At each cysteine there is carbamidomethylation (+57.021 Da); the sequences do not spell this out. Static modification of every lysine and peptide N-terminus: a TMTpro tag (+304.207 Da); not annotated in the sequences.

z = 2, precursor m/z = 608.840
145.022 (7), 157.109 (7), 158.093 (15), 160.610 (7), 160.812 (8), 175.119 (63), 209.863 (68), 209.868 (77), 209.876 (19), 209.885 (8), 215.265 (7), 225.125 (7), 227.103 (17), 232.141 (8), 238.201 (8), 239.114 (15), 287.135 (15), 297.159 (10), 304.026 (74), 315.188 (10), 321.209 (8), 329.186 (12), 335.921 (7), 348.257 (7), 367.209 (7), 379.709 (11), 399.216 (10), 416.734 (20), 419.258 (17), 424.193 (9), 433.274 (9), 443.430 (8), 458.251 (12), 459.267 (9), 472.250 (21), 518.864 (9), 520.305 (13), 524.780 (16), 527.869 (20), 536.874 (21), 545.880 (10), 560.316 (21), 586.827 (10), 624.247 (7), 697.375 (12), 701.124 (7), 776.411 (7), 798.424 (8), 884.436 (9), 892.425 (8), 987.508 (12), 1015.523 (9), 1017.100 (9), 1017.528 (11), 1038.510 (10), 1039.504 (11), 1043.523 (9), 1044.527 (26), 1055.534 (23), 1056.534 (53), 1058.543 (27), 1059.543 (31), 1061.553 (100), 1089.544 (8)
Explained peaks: 175.119 y1, 459.267 y4, 560.316 y5, 697.375 y6, 798.424 y7, 419.258 b1, 520.305 b2, 379.709 b4++, 472.250 b6++, 157.109 y1-H2O, 158.093 y1-NH3, 399.216 b5-H2O++
Putative peptide: NTHTGQVR [99%]
Modified residues: only the fixed ones | Backbone bonds with an ion: 6 of 7 | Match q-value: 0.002 | Stretches of unproven order: G5-Q6

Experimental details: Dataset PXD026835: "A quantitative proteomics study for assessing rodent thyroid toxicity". The sample was prepared from Rattus norvegicus. Sample details: strain: Wistar (RjHan:WI), male; material: liver; fraction: 2. Proteins were cut into peptides with trypsin. The measurements used Q Exactive HF as the mass spectrometer and HCD for fragmentation.